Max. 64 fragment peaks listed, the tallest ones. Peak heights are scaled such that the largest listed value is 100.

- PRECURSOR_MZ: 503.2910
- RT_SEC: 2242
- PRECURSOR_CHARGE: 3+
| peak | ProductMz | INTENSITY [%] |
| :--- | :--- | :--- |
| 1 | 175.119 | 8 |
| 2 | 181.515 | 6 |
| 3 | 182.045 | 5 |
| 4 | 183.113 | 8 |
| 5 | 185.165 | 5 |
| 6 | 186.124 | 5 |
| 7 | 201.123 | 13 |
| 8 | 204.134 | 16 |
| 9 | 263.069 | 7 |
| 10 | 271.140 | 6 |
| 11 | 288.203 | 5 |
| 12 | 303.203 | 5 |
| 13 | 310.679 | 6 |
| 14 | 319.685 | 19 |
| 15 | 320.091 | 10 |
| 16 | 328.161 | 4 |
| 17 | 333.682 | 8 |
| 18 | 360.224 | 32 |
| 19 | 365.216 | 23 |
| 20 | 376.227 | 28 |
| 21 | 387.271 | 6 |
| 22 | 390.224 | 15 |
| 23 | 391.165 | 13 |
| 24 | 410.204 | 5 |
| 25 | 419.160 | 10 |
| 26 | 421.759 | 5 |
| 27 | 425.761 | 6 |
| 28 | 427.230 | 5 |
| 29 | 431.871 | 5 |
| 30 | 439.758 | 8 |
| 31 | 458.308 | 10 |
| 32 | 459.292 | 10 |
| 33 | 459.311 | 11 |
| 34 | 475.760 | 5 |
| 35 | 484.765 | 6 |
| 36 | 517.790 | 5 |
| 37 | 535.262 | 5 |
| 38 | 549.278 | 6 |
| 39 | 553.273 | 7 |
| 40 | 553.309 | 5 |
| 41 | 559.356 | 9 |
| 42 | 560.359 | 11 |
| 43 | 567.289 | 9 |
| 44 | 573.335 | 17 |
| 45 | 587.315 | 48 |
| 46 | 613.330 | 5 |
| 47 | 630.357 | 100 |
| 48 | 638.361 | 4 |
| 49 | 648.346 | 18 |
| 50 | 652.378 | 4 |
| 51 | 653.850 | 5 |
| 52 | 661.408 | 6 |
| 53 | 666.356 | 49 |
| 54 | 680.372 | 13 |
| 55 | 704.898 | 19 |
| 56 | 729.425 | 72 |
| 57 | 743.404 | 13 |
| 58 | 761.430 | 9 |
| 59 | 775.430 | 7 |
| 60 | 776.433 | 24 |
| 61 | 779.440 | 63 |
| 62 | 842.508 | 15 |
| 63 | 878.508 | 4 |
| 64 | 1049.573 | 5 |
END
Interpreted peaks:
- y2+ +GK, 204.134
- y3+ +V, 303.203
- y4+ +G, 360.224
- y5+ +V, 459.292
- y6+ +N, 573.335
- y7+ +G, 630.357
- y8+ +V, 729.425
- y8++, 365.216
- y9+ +I, 842.508
- y9++, 421.759
- y14++, 704.898
- b5+, 553.273
- b6+ +L, 666.356
- b6++, 333.682
- b7+ +I, 779.440
- b7++, 390.224
- b8+ +V, 878.508
- b8++, 439.758
- b10+ +GN, 1049.573
- y2-H2O+, 186.124
- y7-NH3+, 613.330
- y13-H2O++, 652.378
- b5-H2O+, 535.262
- b6-H2O+, 648.346
- b7-H2O+, 761.430
- a6+, 638.361
- internal VGN, 271.140
- internal GNVG, 328.161
Proposed sequence: VSQHTLIVGNVGVGK
Estimated confidence: high
Next best: none close
Elemental formula: C66H114N20O20
Monoisotopic mass: 1506.8518 Da
Precursor mass error: -0.4 ppm
Matched intensity: 60%
Bond coverage: 10 of 14
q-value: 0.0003
Precursor neutral mass: 1506.851 Da
Residues whose order the peaks leave open: S2-T5, G14-K15

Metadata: The sample was taken from Chlamydomonas reinhardtii. Proteolytic enzyme: trypsin. Note that the instrument was Orbitrap Eclipse.